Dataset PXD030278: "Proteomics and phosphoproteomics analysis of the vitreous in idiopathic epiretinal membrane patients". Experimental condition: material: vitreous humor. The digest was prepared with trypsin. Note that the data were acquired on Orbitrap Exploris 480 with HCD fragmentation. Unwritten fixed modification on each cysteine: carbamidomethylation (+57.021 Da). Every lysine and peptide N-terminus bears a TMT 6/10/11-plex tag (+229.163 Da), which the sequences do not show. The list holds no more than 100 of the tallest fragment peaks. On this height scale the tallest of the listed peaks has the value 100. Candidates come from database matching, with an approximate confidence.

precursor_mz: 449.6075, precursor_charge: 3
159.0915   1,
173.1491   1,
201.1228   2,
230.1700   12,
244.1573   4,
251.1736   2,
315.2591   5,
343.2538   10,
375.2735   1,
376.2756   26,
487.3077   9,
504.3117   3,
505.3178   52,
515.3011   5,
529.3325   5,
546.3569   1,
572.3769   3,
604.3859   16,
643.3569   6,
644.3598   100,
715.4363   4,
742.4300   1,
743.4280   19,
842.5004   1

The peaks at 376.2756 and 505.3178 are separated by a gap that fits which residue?
The step is 129.0422; glutamate (E) has residue mass 129.0426 and matches it.

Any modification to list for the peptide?
No, none to report.

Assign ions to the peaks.
* 376.28 = y1
* 505.32 = y2
* 604.39 = y3
* 343.25 = b1
* 529.33 = b2
* 644.36 = b3
* 743.43 = b4
* 842.50 = b5
* 487.31 = y2-H2O
* 244.16 = y2-H2O 2+
* 315.26 = a1
* 715.44 = a4
* 159.09 = imm W
* 230.17 = cleaved tag

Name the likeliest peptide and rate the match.
IWDVVEK
Posterior probability: 0.99

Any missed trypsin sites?
None present.

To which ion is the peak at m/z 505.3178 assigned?
m/z 505.3178 = y2; the last 2 residues (EK), charge 1+.

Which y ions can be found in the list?
y1, y2 and y3.

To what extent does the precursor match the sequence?
Theoretical m/z 449.6077; mass error -0.3 ppm.